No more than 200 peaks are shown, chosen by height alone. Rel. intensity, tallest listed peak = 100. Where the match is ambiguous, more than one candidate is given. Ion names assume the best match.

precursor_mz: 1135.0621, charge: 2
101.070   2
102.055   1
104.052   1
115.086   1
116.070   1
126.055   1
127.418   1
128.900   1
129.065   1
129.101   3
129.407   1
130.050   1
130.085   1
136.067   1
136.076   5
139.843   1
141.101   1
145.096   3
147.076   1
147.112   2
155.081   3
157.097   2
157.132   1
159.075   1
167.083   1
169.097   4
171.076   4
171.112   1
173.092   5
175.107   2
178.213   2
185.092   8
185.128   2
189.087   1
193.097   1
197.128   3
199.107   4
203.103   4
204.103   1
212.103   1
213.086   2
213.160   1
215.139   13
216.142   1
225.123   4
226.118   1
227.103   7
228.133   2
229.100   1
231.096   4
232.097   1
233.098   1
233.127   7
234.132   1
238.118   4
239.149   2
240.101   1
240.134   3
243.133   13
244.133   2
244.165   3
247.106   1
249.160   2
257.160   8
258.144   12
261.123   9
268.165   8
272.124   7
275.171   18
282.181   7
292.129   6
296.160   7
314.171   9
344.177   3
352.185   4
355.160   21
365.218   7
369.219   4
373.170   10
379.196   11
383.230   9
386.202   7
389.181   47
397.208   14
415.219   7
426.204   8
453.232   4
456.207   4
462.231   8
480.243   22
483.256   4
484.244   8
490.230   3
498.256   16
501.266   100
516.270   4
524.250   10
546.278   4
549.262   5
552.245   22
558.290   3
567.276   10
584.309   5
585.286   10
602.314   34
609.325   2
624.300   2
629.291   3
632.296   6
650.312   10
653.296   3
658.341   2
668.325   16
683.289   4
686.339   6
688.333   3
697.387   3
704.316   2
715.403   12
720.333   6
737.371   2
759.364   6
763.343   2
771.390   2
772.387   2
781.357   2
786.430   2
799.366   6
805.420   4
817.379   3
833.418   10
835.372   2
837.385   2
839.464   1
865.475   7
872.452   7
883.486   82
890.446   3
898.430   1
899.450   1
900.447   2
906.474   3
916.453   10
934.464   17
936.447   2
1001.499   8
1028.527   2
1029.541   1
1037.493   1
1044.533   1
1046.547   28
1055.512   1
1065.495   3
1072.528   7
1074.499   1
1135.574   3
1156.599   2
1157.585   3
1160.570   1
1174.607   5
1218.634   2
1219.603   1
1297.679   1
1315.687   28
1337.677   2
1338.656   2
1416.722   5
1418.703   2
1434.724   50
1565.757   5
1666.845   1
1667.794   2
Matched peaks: 501.266 is y4, 883.486 is y8, 1434.724 is y12, 389.181 is internal-PYQ, 602.314 is y5, 1046.547 is y9, 552.245 is internal-PYQY, 355.160 is internal-PEQ, 275.171 is y2, 498.256 is b5-H2O, 397.208 is b4-H2O, 243.133 is b2, 215.139 is a2, 258.144 is y2-NH3, 715.403 is y6, 585.286 is b6-H2O, 383.230 is internal-PALT, 314.171 is b3, 261.123 is internal-PY, 185.092 is internal-TT-H2O, 484.244 is y4-NH3, 257.160 is y2-H2O, 296.160 is b3-H2O, 865.475 is y8-H2O, 227.103 is internal-PE, 386.202 is y3-H2O, 233.127 is internal-PY-CO, 415.219 is b4, 282.181 is internal-PAL, 686.339 is b7-H2O, 720.333 is internal-PYQYPA, 292.129 is internal-YQ, 1416.722 is y12-H2O, 1565.757 is y13, 173.092 is internal-AT, 136.076 is immonium Y, 1174.607 is y10, 456.207 is internal-TPEQ, 203.103 is internal-TT, 516.270 is b5, 225.123 is b2-H2O, 171.076 is internal-TS-H2O, 483.256 is y4-H2O, 199.107 is internal-TP, 169.097 is internal-PA, 817.379 is b8-H2O, 155.081 is internal-AT-H2O, 1157.585 is y10-NH3, 697.387 is y6-H2O, 129.101 is y1-H2O, 145.096 is internal-AT-CO, 609.325 is internal-PALTPE, 101.070 is immonium Q, 1337.677 is y11, 786.430 is y7, 185.128 is internal-LA, 147.112 is y1, 1667.794 is b15, 175.107 is internal-TT-CO, 1156.599 is y10-H2O, 216.142 is a2 isotope, 141.101 is internal-PA-CO, 229.100 is internal-MP, 189.087 is internal-TS, 102.055 is a1, 234.132 is internal-PY-CO isotope, 157.132 is internal-LA-CO, 130.085 is y1-NH3, 171.112 is internal-TP-CO, 104.052 is immonium M
Putative peptide: ELATTSTMPYQYPALTPEQK, very high, 99%
Elemental formula: C101H157N23O34S; Theoretical neutral mass: 2268.0984 Da; Error: +5.0 ppm; Share of listed intensity explained: 64%; Backbone bonds with an ion: 16 of 19; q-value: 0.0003; Neutral mass: 2268.110 Da

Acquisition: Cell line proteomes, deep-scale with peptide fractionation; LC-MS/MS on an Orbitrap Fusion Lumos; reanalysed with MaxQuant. Peptides were generated by digestion with trypsin. These spectra were measured on Orbitrap Fusion Lumos.